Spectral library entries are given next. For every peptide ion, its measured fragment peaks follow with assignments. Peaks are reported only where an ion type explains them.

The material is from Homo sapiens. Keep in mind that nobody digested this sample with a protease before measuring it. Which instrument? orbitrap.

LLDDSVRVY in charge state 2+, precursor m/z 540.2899
112.087; 2 (imm(R-NH3))
136.076; 18 (imm(Y))
182.081; 8 (y1)
199.181; 48 (a2)
227.176; 10 (b2)
231.062; 3 (internal-DD)
300.083; 4 (internal-DDS-H2O)
318.093; 5 (internal-DDS)
343.209; 4 (internal-SVR)
344.145; 2 (internal-LDD)
417.163; 2 (internal-DDSV)
420.224; 4 (y3-NH3)
437.250; 3 (y3)
457.229; 4 (b4)
536.319; 5 (y4)
623.351; 43 (y5)
738.378; 40 (y6)
799.432; 3 (b7)
853.405; 100 (y7)
966.490; 26 (y8)
Confidence: confident